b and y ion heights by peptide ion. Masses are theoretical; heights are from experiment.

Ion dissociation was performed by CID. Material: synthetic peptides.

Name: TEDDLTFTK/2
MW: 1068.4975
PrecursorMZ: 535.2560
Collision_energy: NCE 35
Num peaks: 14
231.098 500 b2+
248.160 50 y2+
346.124 100 b3+
395.229 140 y3+
461.151 70 b4+
496.277 350 y4+
574.235 60 b5+
609.361 140 y5+
675.283 40 b6+
724.388 210 y6+
822.352 40 b7+
839.415 999 y7+
923.399 20 b8+
968.457 70 y8+

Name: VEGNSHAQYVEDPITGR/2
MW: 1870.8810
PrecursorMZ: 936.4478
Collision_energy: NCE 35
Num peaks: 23
333.188 30 y3+
525.267 30 y9++
543.325 999 y5+
624.274 70 b6+
658.352 110 y6+
693.344 50 y12++
695.311 120 b7+
736.860 20 y13++
787.394 150 y7+
793.882 20 y14++
822.392 290 y15++
823.369 150 b8+
886.463 200 y8+
986.433 150 b9+
1049.526 240 y9+
1085.501 150 b10+
1177.585 180 y10+
1214.544 140 b11+
1248.622 230 y11+
1329.571 689 b12+
1385.681 50 y12+
1472.713 20 y13+
1539.707 30 b14+

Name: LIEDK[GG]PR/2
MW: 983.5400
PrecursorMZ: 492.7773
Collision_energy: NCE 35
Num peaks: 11
227.175 250 b2+
272.172 160 y2+
356.218 50 b3+
379.693 70 y5++
436.235 150 y6++
471.245 90 b4+
514.310 120 y3+
629.337 180 y4+
713.383 120 b5+
758.379 999 y5+
871.463 20 y6+

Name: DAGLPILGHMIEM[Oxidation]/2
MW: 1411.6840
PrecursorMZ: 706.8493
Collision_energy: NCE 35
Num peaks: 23
244.093 110 b3+
295.096 90 y2+
357.177 150 b4+
408.180 20 y3+
454.230 10 b5+
528.764 340 y9++
539.220 30 y4+
559.805 20 b11++
567.314 60 b6+
585.307 50 y10++
613.817 50 y11++
624.326 40 b12++
649.336 40 y12++
676.279 50 y5+
680.398 100 b7+
733.301 160 y6+
846.385 90 y7+
874.478 20 b9+
959.469 20 y8+
1005.519 30 b10+
1056.522 999 y9+
1118.603 370 b11+
1247.645 160 b12+

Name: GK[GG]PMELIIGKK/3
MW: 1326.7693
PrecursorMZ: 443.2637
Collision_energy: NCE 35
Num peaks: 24
147.113 20 y1+
199.113 50 b3++
223.160 20 y4++
264.634 10 b4++
275.208 20 y2+
279.702 60 y5++
300.167 220 b2+
329.155 20 b5++
332.229 180 y3+
336.244 110 y6++
385.697 70 b6++
400.766 10 y7++
498.781 20 b8++
514.812 999 y9++
527.292 10 b9++
528.260 20 b4+
558.397 130 y5+
591.339 30 b10++
635.881 30 y10++
657.302 100 b5+
671.481 30 y6+
770.387 170 b6+
800.524 30 y7+
883.471 40 b7+

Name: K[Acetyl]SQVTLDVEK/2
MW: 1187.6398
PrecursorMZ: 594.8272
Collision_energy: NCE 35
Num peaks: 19
258.145 360 b2+
276.155 90 y2+
352.695 20 y6++
375.224 180 y3+
386.203 300 b3+
457.253 220 b8++
466.258 30 y8++
485.272 360 b4+
490.251 310 y4+
586.320 629 b5+
603.335 190 y5+
699.404 80 b6+
704.383 999 y6+
803.451 609 y7+
814.430 120 b7+
913.499 130 b8+
931.509 689 y8+
1018.542 230 y9+
1042.542 80 b9+

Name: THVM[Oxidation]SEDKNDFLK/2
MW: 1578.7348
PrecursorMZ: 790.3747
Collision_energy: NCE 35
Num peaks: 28
239.114 233 b2+
260.197 67 y2+
338.182 333 b3+
407.265 433 y3+
485.218 266 b4+
522.292 100 y4+
529.732 67 b9++
548.269 33 y9++
572.250 133 b5+
587.246 166 b10++
621.787 100 y10++
636.335 200 y5+
660.780 333 b11++
671.321 899 y11++
701.292 333 b6+
717.322 699 b12++
739.851 300 y12++
764.430 999 y6+
816.319 866 b7+
879.457 266 y7+
944.414 133 b8+
1008.500 133 y8+
1095.532 500 y9+
1173.484 599 b10+
1242.567 566 y10+
1320.552 233 b11+
1341.635 500 y11+
1433.637 200 b12+

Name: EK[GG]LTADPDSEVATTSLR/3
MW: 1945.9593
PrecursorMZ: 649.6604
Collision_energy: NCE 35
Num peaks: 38
243.140 20 b3++
288.203 200 y2+
289.169 30 y5++
324.687 10 y6++
372.188 40 b2+
374.222 40 y7++
375.235 470 y3+
386.695 10 b6++
435.222 10 b7++
438.743 20 y8++
476.283 529 y4+
482.259 50 y9++
485.272 60 b3+
492.735 30 b8++
536.251 120 b9++
539.772 20 y10++
577.330 999 y5+
586.320 110 b4+
588.299 260 y11++
600.773 619 b10++
657.357 90 b5+
681.331 20 y13++
685.825 779 b12++
731.855 50 y14++
736.349 869 b13++
747.436 360 y7+
772.384 280 b6+
786.873 390 b14++
788.397 50 y15++
830.389 220 b15++
869.436 40 b7+
876.479 60 y8+
886.931 40 b16++
909.466 10 y16++
963.511 40 y9+
984.463 70 b8+
1071.495 30 b9+
1200.538 110 b10+